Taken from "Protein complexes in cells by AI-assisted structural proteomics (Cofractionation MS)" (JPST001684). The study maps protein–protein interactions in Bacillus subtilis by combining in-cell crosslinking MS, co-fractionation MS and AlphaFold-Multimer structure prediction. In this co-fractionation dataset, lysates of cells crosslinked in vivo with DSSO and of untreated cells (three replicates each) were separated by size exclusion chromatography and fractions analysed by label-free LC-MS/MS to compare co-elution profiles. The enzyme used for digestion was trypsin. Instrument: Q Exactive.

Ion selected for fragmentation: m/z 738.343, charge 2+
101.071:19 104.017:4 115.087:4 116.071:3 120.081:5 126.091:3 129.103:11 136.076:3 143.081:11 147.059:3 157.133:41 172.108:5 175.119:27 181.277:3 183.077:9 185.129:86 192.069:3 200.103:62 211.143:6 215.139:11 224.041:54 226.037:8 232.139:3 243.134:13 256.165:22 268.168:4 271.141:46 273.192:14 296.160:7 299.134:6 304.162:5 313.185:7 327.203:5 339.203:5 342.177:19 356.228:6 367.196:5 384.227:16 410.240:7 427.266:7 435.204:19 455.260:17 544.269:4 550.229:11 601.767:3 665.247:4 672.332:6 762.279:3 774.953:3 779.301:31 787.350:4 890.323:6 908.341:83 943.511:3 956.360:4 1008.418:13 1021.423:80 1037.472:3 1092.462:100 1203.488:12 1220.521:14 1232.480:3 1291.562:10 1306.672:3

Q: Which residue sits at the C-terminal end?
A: Arginine, symbol R.

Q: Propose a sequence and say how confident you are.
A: LAAQAIENDDMER 0.99

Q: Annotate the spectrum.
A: y9 1092.462; b2 185.129; y7 908.341; y8 1021.423; int(AQ) 200.103; int(AAQ) 271.141; a2 157.133; y6 779.301; y1 175.119; b3 256.165; imm Q 101.071; y3 435.204; int(AAQA) 342.177; b5 455.260; b4 384.227; y10 1220.521; int(IE) 243.134; y10-NH3 1203.488; y4 550.229; int(AA) 143.081; int(IE-CO) 215.139; y11 1291.562; int(QAI) 313.185; a5 427.266; y7-H2O 890.323; a4 356.228; b4-NH3 367.196; y2 304.162; int(AQ-CO) 172.108; int(AA-CO) 115.087; y6-NH3 762.279

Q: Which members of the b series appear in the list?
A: b2, b3, b4 and b5.

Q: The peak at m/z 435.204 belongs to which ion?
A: m/z: 435.204 | Ion: y3 | Description: the last 3 residues (MER), charge 1+